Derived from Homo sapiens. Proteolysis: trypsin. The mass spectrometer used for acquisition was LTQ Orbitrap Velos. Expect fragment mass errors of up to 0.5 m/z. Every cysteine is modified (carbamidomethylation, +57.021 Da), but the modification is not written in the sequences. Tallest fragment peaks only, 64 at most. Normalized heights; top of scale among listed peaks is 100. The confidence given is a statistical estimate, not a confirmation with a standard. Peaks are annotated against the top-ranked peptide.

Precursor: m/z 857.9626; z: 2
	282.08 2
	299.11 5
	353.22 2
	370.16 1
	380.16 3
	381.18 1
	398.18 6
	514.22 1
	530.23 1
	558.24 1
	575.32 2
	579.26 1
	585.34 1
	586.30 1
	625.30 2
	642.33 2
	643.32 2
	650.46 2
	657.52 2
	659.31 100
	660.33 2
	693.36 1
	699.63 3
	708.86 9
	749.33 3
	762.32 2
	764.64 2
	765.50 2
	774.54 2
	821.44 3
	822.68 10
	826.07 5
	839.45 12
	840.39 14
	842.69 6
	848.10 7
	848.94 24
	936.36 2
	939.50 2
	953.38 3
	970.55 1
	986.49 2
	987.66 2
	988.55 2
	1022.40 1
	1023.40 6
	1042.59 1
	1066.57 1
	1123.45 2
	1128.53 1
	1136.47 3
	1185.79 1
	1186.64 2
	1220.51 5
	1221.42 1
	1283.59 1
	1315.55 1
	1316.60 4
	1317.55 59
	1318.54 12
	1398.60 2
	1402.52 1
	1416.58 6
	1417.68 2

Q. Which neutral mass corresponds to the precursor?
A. M = (m/z − 1.00728) × 2 = 1713.911 Da.

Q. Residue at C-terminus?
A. R, that is, arginine.

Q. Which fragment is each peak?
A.
- b3, 299.11
- b4-H2O, 380.16
- b4, 398.18
- y11²⁺, 659.31
- y12²⁺, 708.86
- b8, 762.32
- p-H2O²⁺, 848.94
- y7-NH3, 936.36
- y7, 953.38
- y10, 1220.51
- y10 iso1, 1221.42
- y11, 1317.55
- y11 iso1, 1318.54
- y12, 1416.58
- y12 iso1, 1417.68

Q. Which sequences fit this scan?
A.
  QGIVPPGLTENELWR(+6) [confident]

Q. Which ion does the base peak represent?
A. m/z 659.31 is y11²⁺: the last 11 residues (PPGLTENELWR), charge 2+.